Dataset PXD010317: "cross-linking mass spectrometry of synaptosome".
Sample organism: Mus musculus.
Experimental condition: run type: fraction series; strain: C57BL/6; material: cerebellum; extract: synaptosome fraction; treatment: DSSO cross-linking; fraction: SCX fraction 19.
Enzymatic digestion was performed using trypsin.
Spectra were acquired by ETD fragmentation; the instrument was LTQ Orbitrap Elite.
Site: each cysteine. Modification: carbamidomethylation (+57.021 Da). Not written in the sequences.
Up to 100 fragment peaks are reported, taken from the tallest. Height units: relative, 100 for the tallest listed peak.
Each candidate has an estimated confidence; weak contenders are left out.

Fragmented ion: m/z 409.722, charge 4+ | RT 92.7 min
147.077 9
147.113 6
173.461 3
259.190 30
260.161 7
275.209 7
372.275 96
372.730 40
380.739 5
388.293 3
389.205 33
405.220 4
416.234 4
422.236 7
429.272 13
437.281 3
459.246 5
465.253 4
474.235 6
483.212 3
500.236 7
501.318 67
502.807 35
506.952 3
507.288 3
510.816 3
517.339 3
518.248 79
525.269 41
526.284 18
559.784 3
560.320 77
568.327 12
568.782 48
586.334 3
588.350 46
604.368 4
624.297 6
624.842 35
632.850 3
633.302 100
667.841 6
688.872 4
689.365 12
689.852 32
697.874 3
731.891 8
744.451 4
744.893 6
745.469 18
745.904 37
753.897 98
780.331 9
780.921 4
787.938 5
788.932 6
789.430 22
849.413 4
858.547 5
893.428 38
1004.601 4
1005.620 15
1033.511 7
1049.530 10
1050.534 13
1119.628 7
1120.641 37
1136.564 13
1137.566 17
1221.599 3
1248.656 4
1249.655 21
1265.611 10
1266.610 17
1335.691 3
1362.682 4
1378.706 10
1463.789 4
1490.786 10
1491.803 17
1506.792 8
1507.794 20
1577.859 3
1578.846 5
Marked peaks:
c1: 147.08
y1: 147.11
z2: 259.19
c2: 260.16
y2: 275.21
z3: 372.28
z6^2+: 372.73
y3: 388.29
c3: 389.21
z7^2+: 429.27
z4: 501.32
z8^2+: 502.81
y4: 517.34
c4: 518.25
c8^2+: 525.27
z9^2+: 560.32
c9^2+: 568.78
z5: 588.35
y5: 604.37
z10^2+: 624.84
c10^2+: 633.30
z11^2+: 689.37
c11^2+: 689.85
z6: 744.45
z12^2+: 745.90
c12^2+: 753.90
z7+1: 858.55
c7: 893.43
z8: 1004.60
z8+1: 1005.62
c8: 1049.53
c8 isotope: 1050.53
z9: 1119.63
z9+1: 1120.64
c9: 1136.56
c9 isotope: 1137.57
c10: 1265.61
z12+1: 1491.80
c12: 1506.79
Possible peptides:
1. ELEEDFIRSELKK 99%
Mods: none | Elemental formula: C72H118N18O25 | Theoretical neutral mass: 1634.8516 Da | Share of listed intensity explained: 79% | Stretches of unproven order: none